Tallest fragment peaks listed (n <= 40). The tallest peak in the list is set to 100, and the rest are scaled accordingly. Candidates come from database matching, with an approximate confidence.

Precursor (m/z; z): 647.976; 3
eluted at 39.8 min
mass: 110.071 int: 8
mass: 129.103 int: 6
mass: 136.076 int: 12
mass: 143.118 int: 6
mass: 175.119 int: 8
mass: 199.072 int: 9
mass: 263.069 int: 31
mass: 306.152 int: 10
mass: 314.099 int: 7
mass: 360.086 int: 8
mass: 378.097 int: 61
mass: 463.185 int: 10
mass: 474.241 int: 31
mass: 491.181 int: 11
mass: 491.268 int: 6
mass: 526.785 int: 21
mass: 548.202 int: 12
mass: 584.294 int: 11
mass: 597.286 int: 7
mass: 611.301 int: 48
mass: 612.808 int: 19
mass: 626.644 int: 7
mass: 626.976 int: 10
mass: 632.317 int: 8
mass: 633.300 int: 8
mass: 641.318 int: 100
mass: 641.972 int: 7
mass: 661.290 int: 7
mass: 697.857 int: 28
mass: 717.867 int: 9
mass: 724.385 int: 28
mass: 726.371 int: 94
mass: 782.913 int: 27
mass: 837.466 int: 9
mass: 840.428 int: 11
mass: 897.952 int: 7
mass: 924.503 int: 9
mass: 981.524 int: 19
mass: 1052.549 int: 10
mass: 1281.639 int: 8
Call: M[Oxidation]DDLGLGGDAGSLLHGNAGR
Posterior probability: 0.99
Molecular formula: C78H128N26O30S
Backbone bonds with an ion: 15 of 19
Observed mass: 1940.906 Da
Residues the ladder does not order: M1-D2, G16-G19
Peak labels:
imm(H): 110.07
y1: 175.12
b2-CH4SO: 199.07
b2: 263.07
y6 2+: 306.15
b3-CH4SO: 314.10
b3-H2O: 360.09
b3: 378.10
a4: 463.19
y5: 474.24
b4: 491.18
y10 2+: 491.27
y11 2+: 526.79
b5: 548.20
y12 2+: 584.29
b6-CH4SO: 597.29
y6: 611.30
y13 2+: 612.81
precursor-CH4SO 3+: 626.64
precursor-CH4SO 3+ 13C: 626.98
y14-H2O 2+: 632.32
y14 2+: 641.32
precursor-H2O 3+: 641.97
b6: 661.29
y15 2+: 697.86
y7: 724.39
y16 2+: 726.37
y17 2+: 782.91
y8: 837.47
y18 2+: 840.43
y9: 924.50
y10: 981.52
y11: 1052.55
y14: 1281.64

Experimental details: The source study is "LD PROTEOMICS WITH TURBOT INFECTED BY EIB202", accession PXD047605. The sample was obtained from Scophthalmus maximus. Experimental condition: material: liver lipid droplets; time: 48 hours post-injection; treatment: PBS injection (control). Digested with trypsin. The peptide ions were fragmented by HCD; the mass spectrometer was Q Exactive HF.